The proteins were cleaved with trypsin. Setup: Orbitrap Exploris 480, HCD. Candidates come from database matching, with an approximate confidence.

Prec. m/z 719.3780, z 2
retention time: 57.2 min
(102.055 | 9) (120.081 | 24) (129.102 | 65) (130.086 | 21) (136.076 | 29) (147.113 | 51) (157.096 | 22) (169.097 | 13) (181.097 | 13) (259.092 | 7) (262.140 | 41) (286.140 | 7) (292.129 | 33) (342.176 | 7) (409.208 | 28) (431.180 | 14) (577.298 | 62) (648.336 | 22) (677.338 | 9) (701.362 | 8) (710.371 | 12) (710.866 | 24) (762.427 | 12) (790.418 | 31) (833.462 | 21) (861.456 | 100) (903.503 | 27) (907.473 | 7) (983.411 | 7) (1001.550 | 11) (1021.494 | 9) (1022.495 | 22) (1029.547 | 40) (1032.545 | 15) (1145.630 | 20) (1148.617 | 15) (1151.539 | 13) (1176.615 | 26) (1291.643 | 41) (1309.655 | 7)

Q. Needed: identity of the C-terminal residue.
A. Lysine, K.

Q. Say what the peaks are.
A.
m/z 147.113: y1
m/z 262.140: y2
m/z 409.208: y3
m/z 577.298: y5
m/z 648.336: y6
m/z 677.338: b6
m/z 790.418: b7
m/z 861.456: b8
m/z 1029.547: b10
m/z 1176.615: b11
m/z 1291.643: b12
m/z 129.102: y1-H2O
m/z 130.086: y1-NH3
m/z 762.427: a7
m/z 833.462: a8
m/z 1001.550: a10
m/z 1148.617: a11
m/z 710.371: prec-H2O 2+
m/z 710.866: prec-NH3 2+
m/z 169.097: internal-AP
m/z 120.081: imm(F)

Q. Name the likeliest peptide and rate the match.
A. RGFNTTIAPAFDK
Confidence: 99%

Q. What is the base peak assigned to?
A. The m/z 861.456 peak is b8, meaning the first 8 residues (RGFNTTIA), charge 1+.